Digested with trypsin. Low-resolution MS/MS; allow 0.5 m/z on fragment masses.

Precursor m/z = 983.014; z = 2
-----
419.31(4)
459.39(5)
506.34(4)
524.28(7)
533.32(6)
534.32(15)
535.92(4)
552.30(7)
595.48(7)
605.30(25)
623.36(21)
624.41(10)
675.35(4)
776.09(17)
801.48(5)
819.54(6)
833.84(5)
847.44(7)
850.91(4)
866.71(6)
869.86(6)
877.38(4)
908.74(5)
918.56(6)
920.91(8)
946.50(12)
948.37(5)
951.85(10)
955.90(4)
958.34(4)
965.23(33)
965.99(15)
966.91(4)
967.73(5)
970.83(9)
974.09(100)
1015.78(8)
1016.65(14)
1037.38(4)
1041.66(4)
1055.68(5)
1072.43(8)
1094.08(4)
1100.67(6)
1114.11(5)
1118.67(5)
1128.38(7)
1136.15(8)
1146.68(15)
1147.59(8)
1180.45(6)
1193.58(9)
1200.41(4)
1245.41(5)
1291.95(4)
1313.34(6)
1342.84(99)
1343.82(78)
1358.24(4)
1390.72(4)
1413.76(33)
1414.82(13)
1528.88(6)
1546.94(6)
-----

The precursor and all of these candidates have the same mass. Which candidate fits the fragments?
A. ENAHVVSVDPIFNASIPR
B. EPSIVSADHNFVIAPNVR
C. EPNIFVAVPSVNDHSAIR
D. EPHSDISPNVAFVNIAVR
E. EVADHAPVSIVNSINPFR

Answer E: EVADHAPVSIVNSINPFR.

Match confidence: almost certain
Explained peaks:
419.31 y3+
524.28 a5+
533.32 y4+
534.32 b5-H2O+
552.30 b5+
605.30 b6-H2O+
623.36 b6+
624.41 b6+ iso1
776.09 y14++
801.48 b8-H2O+
819.54 b8+
847.44 y7+
918.56 y17++
946.50 y8+
974.09 precursor-H2O++
1041.66 y9-H2O+
1100.67 b11-H2O+
1118.67 b11+
1146.68 y10+
1147.59 y10+ iso1
1342.84 y12+
1343.82 y12+ iso1
1413.76 y13+
1414.82 y13+ iso1
1528.88 b15-H2O+
1546.94 b15+